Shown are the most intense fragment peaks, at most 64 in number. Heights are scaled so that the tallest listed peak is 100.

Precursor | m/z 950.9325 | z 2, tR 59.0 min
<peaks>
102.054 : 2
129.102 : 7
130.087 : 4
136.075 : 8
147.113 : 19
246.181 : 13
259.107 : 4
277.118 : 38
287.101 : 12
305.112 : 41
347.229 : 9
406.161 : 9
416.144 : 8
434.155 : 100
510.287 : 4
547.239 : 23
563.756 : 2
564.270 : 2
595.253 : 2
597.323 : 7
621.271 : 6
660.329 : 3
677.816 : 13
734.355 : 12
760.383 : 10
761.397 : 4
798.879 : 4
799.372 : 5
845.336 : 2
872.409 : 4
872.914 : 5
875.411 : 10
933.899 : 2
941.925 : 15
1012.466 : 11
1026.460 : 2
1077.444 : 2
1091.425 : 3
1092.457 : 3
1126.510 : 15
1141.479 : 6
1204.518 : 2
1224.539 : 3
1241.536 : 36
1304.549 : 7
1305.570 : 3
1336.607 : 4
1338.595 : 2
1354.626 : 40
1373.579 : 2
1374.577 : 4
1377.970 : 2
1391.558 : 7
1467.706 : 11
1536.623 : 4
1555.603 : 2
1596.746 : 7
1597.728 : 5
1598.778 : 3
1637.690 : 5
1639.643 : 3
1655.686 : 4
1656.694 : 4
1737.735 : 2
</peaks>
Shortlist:
- (+42.01)-DFEIIDNHDYSYTVK (secure)
Chemical formula: C86H121N19O30; Calculated mass: 1899.8527 Da; Precursor mass error: -1.2 ppm; Share of listed intensity explained: 90%; Backbone bonds with an ion: 14 of 14; Protein's organism: Homo sapiens
Labelled peaks: 147.113 -> y(1)+; 246.181 -> y(2)+; 347.229 -> y(3)+; 510.287 -> y(4)+; 597.323 -> y(5)+; 760.383 -> y(6)+; 875.411 -> y(7)+; 1012.466 -> y(8)+; 1126.510 -> y(9)+; 563.756 -> y(9)++; 1241.536 -> y(10)+; 621.271 -> y(10)++; 1354.626 -> y(11)+; 677.816 -> y(11)++; 1467.706 -> y(12)+; 734.355 -> y(12)++; 1596.746 -> y(13)+; 798.879 -> y(13)++; 872.409 -> y(14)++; 305.112 -> b(2)+; 434.155 -> b(3)+; 547.239 -> b(4)+; 660.329 -> b(5)+; 1026.460 -> b(8)+; 1141.479 -> b(9)+; 1304.549 -> b(10)+; 1391.558 -> b(11)+; 1655.686 -> b(13)+; 129.102 -> y(1)-H2O+; 130.087 -> y(1)-NH3+; 1336.607 -> y(11)-H2O+; 287.101 -> b(2)-H2O+; 416.144 -> b(3)-H2O+; 1373.579 -> b(11)-H2O+; 1536.623 -> b(12)-H2O+; 1637.690 -> b(13)-H2O+; 1737.735 -> b(14)-NH3+; 277.118 -> a(2)+; 406.161 -> a(3)+; 941.925 -> prec-H2O++; 102.054 -> E immonium; 136.075 -> Y immonium; 872.914 -> y(14)++ M+1; 1656.694 -> b(13)+ M+1

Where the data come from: Species: Homo sapiens. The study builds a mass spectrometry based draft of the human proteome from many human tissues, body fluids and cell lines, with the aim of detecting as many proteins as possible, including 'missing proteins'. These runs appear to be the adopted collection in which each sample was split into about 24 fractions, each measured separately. Proteins were proteolysed with trypsin. Acquired with HCD fragmentation.